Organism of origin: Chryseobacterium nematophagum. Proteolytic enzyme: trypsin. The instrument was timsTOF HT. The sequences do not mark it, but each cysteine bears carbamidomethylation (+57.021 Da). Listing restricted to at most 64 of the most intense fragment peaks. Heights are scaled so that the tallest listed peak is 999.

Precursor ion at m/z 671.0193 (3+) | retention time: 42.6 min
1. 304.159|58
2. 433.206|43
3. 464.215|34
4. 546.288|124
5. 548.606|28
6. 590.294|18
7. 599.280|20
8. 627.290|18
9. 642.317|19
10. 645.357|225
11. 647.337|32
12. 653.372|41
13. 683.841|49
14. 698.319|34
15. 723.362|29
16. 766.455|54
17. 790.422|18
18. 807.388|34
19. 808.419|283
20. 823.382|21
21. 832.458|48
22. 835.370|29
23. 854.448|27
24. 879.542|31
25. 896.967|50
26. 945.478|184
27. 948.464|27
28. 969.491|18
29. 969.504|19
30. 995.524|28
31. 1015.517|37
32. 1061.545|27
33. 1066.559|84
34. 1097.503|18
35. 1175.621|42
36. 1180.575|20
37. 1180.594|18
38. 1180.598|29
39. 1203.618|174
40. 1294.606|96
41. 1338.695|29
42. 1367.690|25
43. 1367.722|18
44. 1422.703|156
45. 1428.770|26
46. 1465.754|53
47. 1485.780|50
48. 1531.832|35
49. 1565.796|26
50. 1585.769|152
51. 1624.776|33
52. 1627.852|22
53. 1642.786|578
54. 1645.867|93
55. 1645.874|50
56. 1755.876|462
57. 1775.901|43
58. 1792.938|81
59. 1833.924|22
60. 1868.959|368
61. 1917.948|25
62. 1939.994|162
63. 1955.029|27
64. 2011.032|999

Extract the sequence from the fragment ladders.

Precursor: m/z 671.0193; charge: 3+; neutral mass: 2010.036 Da.

Stepping through the y ions from the C-terminus, beginning from water plus a proton (19.018):
y2 304.159: +285.141 = perhaps E + R, or V + W (order unknown)
y3 433.206: +129.047 = E
y4 546.288: +113.082 = L/I
y5 645.357: +99.069 = V
y6 808.419: +163.062 = Y
y7 945.478: +137.059 = H
y? 1294.606: +349.128 = perhaps W + Y (order unknown)
y? 1422.703: +128.097 = K
y? 1585.769: +163.066 = Y
y? 1642.786: +57.017 = G
y? 1755.876: +113.090 = L/I
y? 1868.959: +113.083 = L/I
y? 1939.994: +71.035 = A
Remainder from the last y ion to MH+: 71.05 = A

b series read N-terminus first; origin at a proton (1.007):
b? 832.458: +831.451 = residues left unassigned
b? 995.524: +163.066 = Y
b? 1066.559: +71.035 = A
b? 1203.618: +137.059 = H
b? 1465.754: +262.136 = perhaps V + Y (order unknown)

Across the two ladders, b 832.458 to the complement of y 1294.606: 115.01 = D

These steps get as far as AALLGYKDYAHYVLE<gap 285.141>, leaving the gaps open. L is written for L/I.

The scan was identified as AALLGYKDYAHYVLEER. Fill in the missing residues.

285.141 = ER (calculated 285.144)
Its calculated mass is 2010.021 Da, and the precursor gives 2010.036.

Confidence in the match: 0.99
Assigned peaks: y2 (304.16) | y3 (433.21) | y4 (546.29) | y5 (645.36) | y6 (808.42) | y7 (945.48) | y9++ (590.29) | y10 (1294.61) | y11 (1422.70) | y12 (1585.77) | y13 (1642.79) | y14 (1755.88) | y15 (1868.96) | y16 (1939.99) | y16+++ (647.34) | b8 (832.46) | b9 (995.52) | b10 (1066.56) | b11 (1203.62) | b12++ (683.84) | b13 (1465.75) | b15++ (854.45) | y13-H2O (1624.78) | a11 (1175.62) | parent (2011.03) | internal GYKD (464.22)